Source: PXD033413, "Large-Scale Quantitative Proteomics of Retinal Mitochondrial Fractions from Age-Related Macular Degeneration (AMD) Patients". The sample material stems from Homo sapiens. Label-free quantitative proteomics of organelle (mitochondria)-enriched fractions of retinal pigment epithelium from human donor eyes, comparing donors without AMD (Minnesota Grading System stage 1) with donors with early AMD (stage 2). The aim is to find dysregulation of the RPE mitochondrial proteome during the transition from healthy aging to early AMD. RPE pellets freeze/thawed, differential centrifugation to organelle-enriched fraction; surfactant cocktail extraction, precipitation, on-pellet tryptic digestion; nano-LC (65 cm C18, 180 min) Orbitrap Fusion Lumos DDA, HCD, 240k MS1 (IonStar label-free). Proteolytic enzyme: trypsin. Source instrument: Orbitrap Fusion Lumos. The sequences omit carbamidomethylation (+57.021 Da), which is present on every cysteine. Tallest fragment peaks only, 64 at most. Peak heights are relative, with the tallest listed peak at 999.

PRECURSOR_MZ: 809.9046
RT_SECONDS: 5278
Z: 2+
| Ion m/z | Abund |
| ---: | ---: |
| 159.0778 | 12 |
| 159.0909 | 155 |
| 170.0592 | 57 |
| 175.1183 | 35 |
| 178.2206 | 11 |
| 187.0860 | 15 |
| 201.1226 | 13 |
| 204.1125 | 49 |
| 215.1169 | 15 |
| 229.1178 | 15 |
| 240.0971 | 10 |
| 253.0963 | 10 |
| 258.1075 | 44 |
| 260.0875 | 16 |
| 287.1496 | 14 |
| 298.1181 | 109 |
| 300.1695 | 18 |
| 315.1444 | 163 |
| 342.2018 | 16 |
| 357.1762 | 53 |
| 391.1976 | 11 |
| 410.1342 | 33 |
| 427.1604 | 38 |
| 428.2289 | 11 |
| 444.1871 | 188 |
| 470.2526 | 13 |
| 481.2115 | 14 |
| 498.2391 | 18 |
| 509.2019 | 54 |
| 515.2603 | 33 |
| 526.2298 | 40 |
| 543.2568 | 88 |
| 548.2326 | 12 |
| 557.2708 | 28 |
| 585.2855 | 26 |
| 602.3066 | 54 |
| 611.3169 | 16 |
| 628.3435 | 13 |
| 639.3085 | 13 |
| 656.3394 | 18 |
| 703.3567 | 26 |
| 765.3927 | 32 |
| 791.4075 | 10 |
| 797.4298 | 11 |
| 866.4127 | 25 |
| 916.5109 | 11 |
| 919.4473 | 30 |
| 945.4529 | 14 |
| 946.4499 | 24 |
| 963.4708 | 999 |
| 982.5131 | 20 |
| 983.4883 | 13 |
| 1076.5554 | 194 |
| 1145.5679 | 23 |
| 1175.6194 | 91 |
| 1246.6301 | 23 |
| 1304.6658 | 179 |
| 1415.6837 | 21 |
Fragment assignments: 159.0909 [imm W], 175.1183 [y1], 201.1226 [int EV-CO], 229.1178 [int EV], 240.0971 [int QE-H2O], 258.1075 [int QE], 287.1496 [a2], 298.1181 [b2-NH3], 315.1444 [b2], 342.2018 [int EVI], 357.1762 [int QEV], 427.1604 [b3-NH3], 444.1871 [b3], 515.2603 [a4], 526.2298 [b4-NH3], 543.2568 [b4], 585.2855 [y5-NH3], 602.3066 [y5], 628.3435 [a5], 639.3085 [b5-NH3], 656.3394 [b5], 703.3567 [y6], 866.4127 [y7], 945.4529 [y8-H2O], 946.4499 [y8-NH3], 963.4708 [y8], 1076.5554 [y9], 1175.6194 [y10], 1304.6658 [y11]
First choice: WQEVIPYTPAMQR (near certain)
Modifications: none
Formula: C74H111N19O20S
Calculated monoisotopic mass: 1617.7973 Da
Share of listed intensity explained: 82%
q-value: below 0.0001
Species: Homo sapiens